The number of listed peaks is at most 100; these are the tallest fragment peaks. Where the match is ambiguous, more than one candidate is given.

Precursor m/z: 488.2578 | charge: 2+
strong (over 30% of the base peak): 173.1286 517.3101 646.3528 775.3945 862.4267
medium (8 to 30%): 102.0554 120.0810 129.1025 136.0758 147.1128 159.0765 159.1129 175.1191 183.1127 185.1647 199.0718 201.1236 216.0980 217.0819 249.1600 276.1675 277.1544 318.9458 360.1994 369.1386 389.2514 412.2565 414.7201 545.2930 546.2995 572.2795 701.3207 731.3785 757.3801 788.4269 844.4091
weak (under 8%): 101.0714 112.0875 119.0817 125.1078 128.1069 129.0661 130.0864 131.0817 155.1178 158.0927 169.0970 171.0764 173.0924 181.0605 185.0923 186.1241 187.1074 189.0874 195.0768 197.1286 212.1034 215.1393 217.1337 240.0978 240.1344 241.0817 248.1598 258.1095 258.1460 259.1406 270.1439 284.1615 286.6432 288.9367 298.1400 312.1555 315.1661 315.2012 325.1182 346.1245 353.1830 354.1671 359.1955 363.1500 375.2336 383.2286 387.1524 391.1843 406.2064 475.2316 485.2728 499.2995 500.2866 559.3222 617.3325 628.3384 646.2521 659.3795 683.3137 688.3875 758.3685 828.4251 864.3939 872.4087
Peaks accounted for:
y1	175.1191
y2	276.1675
y3	389.2514
y4	517.3101
y5	646.3528
y6	775.3945
y7	862.4267
b2	201.1236
y1-NH3	158.0927
y2-NH3	259.1406
y4-H2O	499.2995
y4-NH3	500.2866
y5-H2O	628.3384
y5-NH3++	315.1661
y6-H2O	757.3801
y6-NH3	758.3685
y7-H2O	844.4091
b2-H2O	183.1127
b3-H2O	312.1555
a2	173.1286
SE-CO internal	189.0874
IT-H2O internal	197.1286
SE-H2O internal	199.0718
IT internal	215.1393
SE internal	217.0819
EQ-H2O internal	240.0978
EQ internal	258.1095
SEE internal	346.1245
EEQ-H2O internal	369.1386
EEQ internal	387.1524
imm(Q)	101.0714
imm(E)	102.0554
imm(R-NH3)	112.0875
Likeliest peptide: LSEEQITR
Match probability: 99%
Alternatives: n/a
PTMs: none
Molecular formula: C40H70N12O16
Calculated mass: 974.5033 Da
Precursor error: -2.3 ppm
Matched intensity: 52%
Precursor neutral mass: 974.501 Da

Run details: Derived from Drosophila melanogaster. Proteins were digested with trypsin. Instrument: Q Exactive, HCD.